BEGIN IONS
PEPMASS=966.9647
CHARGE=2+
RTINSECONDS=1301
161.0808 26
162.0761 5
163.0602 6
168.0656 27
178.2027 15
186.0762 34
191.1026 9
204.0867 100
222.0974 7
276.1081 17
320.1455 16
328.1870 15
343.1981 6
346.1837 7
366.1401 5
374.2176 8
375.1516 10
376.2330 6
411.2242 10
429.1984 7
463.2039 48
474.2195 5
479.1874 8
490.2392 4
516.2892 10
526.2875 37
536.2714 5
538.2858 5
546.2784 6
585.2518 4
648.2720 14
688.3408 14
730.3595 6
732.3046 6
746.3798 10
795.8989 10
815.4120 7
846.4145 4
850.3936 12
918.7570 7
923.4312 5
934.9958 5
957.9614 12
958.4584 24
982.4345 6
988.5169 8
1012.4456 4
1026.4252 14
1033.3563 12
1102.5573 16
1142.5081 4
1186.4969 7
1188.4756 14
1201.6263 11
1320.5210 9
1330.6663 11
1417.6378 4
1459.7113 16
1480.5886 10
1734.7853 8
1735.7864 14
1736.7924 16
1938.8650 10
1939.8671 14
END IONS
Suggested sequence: SSEAVEEVNNKTEGIGNR, 0.99
Modified residues: none | Elemental formula: C77H129N25O33 | Calculated monoisotopic mass: 1931.9185 Da | Precursor error: -1.9 ppm | Explained intensity: 21% | Cleavages seen: 10 of 17 | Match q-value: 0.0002 | Taxon: Physcomitrium patens | Measured neutral mass: 1931.915 Da | Residues whose order the peaks leave open: S1-E3, N10-K11, T12-E13, G14-I15, G16-R18
Labelled peaks: y3 (346.1837) | b4 (375.1516) | internal-EAVE (429.1984) | b5 (474.2195) | y5 (516.2892) | b6-H2O (585.2518) | y13++ (730.3595) | b7 (732.3046) | y7 (746.3798) | y15++ (815.4120) | prec-H2O++ (957.9614) | prec-NH3++ (958.4584) | y9 (988.5169) | y10 (1102.5573) | y11 (1201.6263) | y12 (1330.6663) | b13 (1417.6378) | y13 (1459.7113)

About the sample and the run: Organism of origin: Physcomitrium patens. Peptidomic mass spectrometry of the moss Physcomitrella patens was used to validate translation of small open reading frames predicted in long non-coding RNAs. The sample: material: gametophore; extract: endogenous peptides. Enzyme: none (no digestion step). How were the spectra acquired? On Q Exactive HF, using HCD.